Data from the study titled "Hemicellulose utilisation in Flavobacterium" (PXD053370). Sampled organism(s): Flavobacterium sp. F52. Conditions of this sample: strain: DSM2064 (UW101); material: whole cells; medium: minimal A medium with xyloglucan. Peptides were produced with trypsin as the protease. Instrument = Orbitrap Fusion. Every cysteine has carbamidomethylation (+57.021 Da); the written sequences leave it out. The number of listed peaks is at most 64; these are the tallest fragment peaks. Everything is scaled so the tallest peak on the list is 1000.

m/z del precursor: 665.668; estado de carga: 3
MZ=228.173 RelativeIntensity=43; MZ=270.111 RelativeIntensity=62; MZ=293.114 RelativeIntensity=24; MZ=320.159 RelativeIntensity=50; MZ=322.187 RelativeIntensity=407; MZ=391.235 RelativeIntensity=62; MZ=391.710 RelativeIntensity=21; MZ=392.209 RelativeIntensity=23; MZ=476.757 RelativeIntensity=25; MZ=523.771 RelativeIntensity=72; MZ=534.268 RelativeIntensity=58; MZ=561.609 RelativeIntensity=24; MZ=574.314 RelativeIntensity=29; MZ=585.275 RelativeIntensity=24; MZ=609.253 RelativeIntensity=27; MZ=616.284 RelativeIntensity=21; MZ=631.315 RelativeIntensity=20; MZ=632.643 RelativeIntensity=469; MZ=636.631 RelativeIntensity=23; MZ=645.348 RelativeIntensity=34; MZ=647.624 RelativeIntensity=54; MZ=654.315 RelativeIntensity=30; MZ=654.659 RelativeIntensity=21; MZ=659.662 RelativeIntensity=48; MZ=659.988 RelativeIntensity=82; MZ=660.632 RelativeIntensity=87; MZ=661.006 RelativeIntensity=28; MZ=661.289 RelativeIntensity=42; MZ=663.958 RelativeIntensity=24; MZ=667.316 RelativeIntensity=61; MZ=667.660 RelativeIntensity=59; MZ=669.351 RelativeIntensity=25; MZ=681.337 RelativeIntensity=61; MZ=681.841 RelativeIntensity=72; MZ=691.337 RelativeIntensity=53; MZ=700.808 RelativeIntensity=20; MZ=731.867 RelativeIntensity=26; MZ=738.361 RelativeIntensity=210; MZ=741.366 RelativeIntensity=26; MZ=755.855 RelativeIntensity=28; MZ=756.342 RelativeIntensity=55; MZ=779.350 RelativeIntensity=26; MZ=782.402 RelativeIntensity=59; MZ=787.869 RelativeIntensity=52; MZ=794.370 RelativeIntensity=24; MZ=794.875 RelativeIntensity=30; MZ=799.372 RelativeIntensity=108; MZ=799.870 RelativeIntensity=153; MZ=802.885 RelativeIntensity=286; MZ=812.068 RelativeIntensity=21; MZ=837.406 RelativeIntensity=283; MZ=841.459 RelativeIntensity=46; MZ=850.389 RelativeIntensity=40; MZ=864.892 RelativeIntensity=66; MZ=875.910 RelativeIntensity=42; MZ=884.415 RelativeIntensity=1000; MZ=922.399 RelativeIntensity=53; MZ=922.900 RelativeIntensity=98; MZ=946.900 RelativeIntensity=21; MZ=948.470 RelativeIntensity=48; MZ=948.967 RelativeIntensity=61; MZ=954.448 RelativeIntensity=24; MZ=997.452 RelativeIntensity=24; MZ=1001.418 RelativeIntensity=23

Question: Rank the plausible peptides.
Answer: VKYENTVDNERIPDFR
How sure: 0.99

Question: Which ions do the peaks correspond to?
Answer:
228.173,b2
293.114,int. YE
322.187,y2
391.235,b3
523.771,y8^2
534.268,y4
632.643,y15^3
659.662,prec-H2O^3
659.988,prec-NH3^3
681.337,y11^2
681.841,y11^2 iso1
738.361,y12^2
794.370,y13-NH3^2
794.875,y13-NH3^2 iso1
802.885,y13^2
837.406,b14^2
875.910,y14-NH3^2
884.415,y14^2
948.470,y15^2
948.967,y15^2 iso1